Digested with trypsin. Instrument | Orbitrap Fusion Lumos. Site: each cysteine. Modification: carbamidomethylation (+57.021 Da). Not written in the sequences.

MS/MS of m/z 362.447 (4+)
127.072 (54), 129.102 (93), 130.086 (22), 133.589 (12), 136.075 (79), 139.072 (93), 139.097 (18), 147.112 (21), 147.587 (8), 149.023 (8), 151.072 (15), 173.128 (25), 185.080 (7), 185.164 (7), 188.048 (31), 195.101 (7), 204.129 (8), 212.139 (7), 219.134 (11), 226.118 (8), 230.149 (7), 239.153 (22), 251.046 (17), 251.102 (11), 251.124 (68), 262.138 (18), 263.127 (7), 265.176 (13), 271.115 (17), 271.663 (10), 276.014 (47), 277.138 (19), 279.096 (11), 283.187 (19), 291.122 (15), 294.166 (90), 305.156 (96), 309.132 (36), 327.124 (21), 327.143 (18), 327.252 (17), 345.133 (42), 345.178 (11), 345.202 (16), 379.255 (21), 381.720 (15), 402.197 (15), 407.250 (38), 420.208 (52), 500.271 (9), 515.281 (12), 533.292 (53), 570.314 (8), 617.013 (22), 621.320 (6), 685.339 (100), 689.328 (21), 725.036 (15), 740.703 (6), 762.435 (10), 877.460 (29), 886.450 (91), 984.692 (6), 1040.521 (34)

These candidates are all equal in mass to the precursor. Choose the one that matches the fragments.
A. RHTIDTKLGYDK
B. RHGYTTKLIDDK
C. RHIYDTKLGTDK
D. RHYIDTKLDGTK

C. Matched b and y fragment ions: 4 for A, 4 for B, 14 for C and 10 for D.

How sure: high, 99%
Ions assigned:
147.112 → y1+
262.138 → y2+
420.208 → y4+
533.292 → y5+
762.435 → y7+
381.720 → y7++
877.460 → y8+
1040.521 → y9+
294.166 → b2+
147.587 → b2++
407.250 → b3+
204.129 → b3++
570.314 → b4+
685.339 → b5+
129.102 → y1-H2O+
130.086 → y1-NH3+
345.178 → y3-H2O+
402.197 → y4-H2O+
515.281 → y5-H2O+
277.138 → b2-NH3+
139.072 → b2-NH3++
379.255 → a3+
212.139 → TK-H2O internal
230.149 → TK internal
251.102 → YD-CO internal
279.096 → YD internal
136.075 → imm Y